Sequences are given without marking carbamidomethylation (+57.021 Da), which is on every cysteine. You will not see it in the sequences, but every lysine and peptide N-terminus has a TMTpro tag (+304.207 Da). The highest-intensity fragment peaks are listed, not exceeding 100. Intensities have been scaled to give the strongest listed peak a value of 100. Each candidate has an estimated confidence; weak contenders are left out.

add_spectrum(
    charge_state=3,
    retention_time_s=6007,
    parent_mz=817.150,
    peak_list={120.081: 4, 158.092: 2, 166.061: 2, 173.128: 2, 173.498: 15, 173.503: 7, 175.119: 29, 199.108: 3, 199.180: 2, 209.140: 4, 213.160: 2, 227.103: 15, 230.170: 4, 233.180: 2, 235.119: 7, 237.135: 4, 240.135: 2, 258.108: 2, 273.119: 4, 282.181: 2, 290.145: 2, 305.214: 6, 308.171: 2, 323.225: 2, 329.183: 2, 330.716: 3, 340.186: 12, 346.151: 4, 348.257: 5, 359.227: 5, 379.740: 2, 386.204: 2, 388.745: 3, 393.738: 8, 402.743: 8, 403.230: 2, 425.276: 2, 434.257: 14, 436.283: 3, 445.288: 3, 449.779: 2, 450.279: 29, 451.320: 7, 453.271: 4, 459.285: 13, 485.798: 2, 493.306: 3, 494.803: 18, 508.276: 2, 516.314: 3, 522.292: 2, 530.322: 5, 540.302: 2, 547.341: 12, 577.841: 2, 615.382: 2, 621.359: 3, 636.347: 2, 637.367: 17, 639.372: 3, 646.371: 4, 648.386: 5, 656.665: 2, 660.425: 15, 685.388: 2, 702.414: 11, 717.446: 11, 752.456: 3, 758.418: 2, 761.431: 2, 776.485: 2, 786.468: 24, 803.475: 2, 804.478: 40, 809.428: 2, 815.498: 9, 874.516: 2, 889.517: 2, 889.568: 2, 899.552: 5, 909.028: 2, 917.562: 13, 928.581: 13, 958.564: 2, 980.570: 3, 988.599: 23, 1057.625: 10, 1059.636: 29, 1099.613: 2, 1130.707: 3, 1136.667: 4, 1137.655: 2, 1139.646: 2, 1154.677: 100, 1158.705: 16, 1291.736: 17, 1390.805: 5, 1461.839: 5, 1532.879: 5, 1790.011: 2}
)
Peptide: ELLGSIAAVHPEIISVLLDR
ID confidence: 99%
Competing matches: nothing close
Formula: C105[13C]7H190N26[15N]2O32 | Calculated mass: 2448.4277 Da | Explained intensity: 74% | Bond coverage: 19 of 19 | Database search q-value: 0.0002 | Neutral mass: 2448.428 Da | Order not fixed by the main ion series: none
Interpreted peaks: 158.092 (y1-NH3); 175.119 (y1); 199.108 (int. PE-CO); 209.140 (int. VH-CO); 213.160 (int. VL); 227.103 (int. PE); 235.119 (int. HP); 237.135 (int. VH); 273.119 (y2-NH3); 290.145 (y2); 305.214 (intact tag); 308.171 (int. AVH); 329.183 (int. GSIA); 340.186 (int. PEI); 386.204 (y3-NH3); 403.230 (y3); 434.257 (b1); 453.271 (int. PEII); 516.314 (y4); 540.302 (int. PEIIS); 547.341 (b2); 577.841 (y10(2+)); 615.382 (y5); 637.367 (y11-H2O(2+)); 639.372 (int. PEIISV); 646.371 (y11(2+)); 648.386 (b10(2+)); 660.425 (b3); 685.388 (y6-NH3); 702.414 (y6); 717.446 (b4); 761.431 (b12(2+)); 776.485 (a5); 786.468 (b5-H2O); 804.478 (b5); 815.498 (y7); 874.516 (b14(2+)); 889.568 (a6); 899.552 (b6-H2O); 909.028 (b15-H2O(2+)); 917.562 (b6); 928.581 (y8); 958.564 (b16-H2O(2+)); 988.599 (b7); 1057.625 (y9); 1059.636 (b8); 1130.707 (a9); 1136.667 (y10-H2O); 1137.655 (y10-NH3); 1154.677 (y10); 1158.705 (b9); 1291.736 (y11); 1390.805 (y12); 1461.839 (y13); 1532.879 (y14); 1790.011 (y17)

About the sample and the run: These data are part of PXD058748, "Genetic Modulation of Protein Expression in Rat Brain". Sample organism: Rattus norvegicus. Recorded for this sample: material: whole brain. The peptides come from proteins digested with trypsin. Recorded with HCD fragmentation (instrument: Orbitrap Fusion).